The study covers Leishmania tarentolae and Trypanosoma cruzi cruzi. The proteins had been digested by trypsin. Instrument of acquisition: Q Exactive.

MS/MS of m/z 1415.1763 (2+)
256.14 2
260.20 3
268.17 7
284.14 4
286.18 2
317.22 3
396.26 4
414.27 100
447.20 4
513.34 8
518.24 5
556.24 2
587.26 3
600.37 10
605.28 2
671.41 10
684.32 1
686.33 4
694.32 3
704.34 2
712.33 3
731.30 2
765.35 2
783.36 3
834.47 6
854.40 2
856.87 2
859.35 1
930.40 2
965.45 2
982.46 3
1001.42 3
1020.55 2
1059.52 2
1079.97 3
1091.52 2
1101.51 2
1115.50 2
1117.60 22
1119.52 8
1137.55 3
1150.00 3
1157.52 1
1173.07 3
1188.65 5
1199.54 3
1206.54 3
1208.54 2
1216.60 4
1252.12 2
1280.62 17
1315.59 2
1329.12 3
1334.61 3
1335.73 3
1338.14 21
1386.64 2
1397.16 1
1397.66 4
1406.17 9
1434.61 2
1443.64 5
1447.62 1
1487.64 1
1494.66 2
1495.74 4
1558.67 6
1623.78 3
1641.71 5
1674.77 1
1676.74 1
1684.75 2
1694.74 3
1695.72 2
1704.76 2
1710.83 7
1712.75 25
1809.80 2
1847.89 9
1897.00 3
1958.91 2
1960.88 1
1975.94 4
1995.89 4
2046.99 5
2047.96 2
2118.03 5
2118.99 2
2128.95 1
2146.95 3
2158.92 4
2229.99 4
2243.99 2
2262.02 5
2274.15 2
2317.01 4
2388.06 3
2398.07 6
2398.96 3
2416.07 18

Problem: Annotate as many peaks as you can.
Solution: {"260.20": "y2 +LK", "317.22": "y3 +G", "414.27": "y4 +P", "513.34": "y5 +V", "600.37": "y6 +S", "671.41": "y7 +A", "834.47": "y8 +Y", "1020.55": "y9 +W", "1117.60": "y10 +P", "1188.65": "y11 +A", "1335.73": "y12 +F", "1495.74": "y13 +C[+57.0215]", "1623.78": "y14 +Q", "1710.83": "y15 +S", "1847.89": "y16 +H", "1975.94": "y17 +Q", "2046.99": "y18 +A", "2118.03": "y19 +A", "1059.52": "y19^2", "2274.15": "y21 +GV", "1137.55": "y21^2", "1173.07": "y22^2 +A", "1216.60": "y23^2 +S", "1252.12": "y24^2 +A", "1280.62": "y25^2 +G", "1338.14": "y26^2 +N[+0.9840]", "1386.64": "y27^2 +P", "556.24": "b7", "712.33": "b9 +GV", "783.36": "b10 +A", "854.40": "b11 +A", "982.46": "b12 +Q", "1119.52": "b13 +H", "1206.54": "b14 +S", "1334.61": "b15 +Q", "1494.66": "b16 +C[+57.0215]", "1641.71": "b17 +F", "1712.75": "b18 +A", "856.87": "b18^2", "1809.80": "b19 +P", "1995.89": "b20 +W", "2158.92": "b21 +Y", "1079.97": "b21^2", "2229.99": "b22 +A", "1115.50": "b22^2", "2317.01": "b23 +S", "2416.07": "b24 +V", "1208.54": "b24^2", "396.26": "y4-18", "1958.91": "y17-17", "1329.12": "y26-18^2", "694.32": "b9-18", "765.35": "b10-18", "965.45": "b12-17", "1101.51": "b13-18", "1694.74": "b18-18", "1695.72": "b18-17", "1150.00": "b23-18^2", "2398.07": "b24-18", "1199.54": "b24-18^2", "1091.52": "a13", "1684.75": "a18", "1406.17": "precursor-18^2", "256.14": "internal PW-28", "268.17": "internal PGL", "284.14": "internal PW", "447.20": "internal PWY", "518.24": "internal APWY", "605.28": "internal PWYAS", "704.34": "internal PWYASV"}

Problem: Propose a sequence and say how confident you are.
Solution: GPN[+0.9840]GASAGVAAQHSQC[+57.0215]FAPWYASVPGLK
P(correct): 98%

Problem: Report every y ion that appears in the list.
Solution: y2, y3, y4, y5, y6, y7, y8, y9, y10, y11, y12, y13, y14, y15, y16, y17, y18, y19, y21, y22, y23, y24, y25, y26 and y27.